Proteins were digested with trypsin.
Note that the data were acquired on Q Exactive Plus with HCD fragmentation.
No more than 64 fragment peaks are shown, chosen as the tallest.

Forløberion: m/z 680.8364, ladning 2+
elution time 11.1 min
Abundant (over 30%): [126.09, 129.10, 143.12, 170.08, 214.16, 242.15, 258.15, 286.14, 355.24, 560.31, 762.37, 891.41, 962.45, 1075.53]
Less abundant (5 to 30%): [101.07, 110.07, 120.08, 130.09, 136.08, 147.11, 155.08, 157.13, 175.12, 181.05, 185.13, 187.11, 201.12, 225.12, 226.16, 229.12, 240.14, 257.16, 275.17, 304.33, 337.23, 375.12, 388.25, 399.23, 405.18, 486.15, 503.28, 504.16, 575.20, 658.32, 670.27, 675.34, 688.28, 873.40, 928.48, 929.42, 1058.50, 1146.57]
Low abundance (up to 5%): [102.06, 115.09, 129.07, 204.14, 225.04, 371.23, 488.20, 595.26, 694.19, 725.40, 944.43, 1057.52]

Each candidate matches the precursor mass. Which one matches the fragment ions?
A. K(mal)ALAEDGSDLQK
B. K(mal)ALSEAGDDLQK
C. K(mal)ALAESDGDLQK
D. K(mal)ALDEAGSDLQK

Option C.

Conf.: 0.99
Ion assignments:
  147.11 y1 +K
  275.17 y2 +Q
  388.25 y3 +L
  503.28 y4 +D
  560.31 y5 +G
  675.34 y6 +D
  762.37 y7 +S
  891.41 y8 +E
  962.45 y9 +A
  1075.53 y10 +L
  1146.57 y11 +A
  286.14 b2 +K(mal)A
  399.23 b3 +L
  129.10 y1-H2O
  130.09 y1-NH3
  257.16 y2-H2O
  873.40 y8-H2O
  1057.52 y10-H2O
  1058.50 y10-NH3
  187.11 a1
  258.15 a2
  371.23 a3
  157.13 int. AL-CO
  185.13 int. AL
  201.12 int. DL-CO
  214.16 int. LQ-CO
  229.12 int. DL
  242.15 int. LQ
  375.12 int. SDGD
  101.07 Imm-Q
  102.06 Imm-E